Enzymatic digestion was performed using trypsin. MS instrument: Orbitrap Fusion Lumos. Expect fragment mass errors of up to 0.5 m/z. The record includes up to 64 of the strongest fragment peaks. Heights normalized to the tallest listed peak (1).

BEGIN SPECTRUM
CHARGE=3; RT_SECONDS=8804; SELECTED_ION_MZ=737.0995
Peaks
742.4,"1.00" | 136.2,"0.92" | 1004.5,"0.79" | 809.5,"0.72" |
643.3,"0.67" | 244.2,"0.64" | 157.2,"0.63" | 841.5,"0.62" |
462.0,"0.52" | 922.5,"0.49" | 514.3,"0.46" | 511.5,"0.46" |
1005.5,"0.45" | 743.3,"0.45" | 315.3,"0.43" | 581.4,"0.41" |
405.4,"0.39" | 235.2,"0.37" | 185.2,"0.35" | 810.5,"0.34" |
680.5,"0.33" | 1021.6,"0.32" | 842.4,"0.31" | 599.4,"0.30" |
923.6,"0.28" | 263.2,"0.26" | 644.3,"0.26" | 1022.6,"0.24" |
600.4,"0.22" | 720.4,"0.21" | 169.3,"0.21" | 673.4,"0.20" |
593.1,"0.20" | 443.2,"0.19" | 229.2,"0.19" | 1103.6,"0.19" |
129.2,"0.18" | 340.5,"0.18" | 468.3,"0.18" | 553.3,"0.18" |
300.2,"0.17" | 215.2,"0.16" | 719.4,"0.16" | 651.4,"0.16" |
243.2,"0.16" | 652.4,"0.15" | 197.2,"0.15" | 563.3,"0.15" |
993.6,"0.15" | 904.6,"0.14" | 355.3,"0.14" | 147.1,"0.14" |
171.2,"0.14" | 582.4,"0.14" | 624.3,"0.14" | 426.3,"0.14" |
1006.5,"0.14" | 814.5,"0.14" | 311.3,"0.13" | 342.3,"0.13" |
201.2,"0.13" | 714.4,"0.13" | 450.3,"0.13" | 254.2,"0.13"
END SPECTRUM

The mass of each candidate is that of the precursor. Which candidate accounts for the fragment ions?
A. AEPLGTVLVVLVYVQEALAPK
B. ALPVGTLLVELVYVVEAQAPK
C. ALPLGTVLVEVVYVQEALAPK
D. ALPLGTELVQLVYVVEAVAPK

Choose B, ALPVGTLLVELVYVVEAQAPK.

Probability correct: 0.99
Peak annotations: Y immonium = 136.2, y1 = 147.1, a2 = 157.2, b2 = 185.2, y2 = 244.2, a3 = 254.2, y3 = 315.3, y4-NH3 = 426.3, y4 = 443.2, y5 = 514.3, y6 = 643.3, y6+i = 644.3, y12^2 = 673.4, y7 = 742.4, y7+i = 743.3, y8 = 841.5, y8+i = 842.4, b10 = 993.6, y9 = 1004.5, y9+i = 1005.5, y10 = 1103.6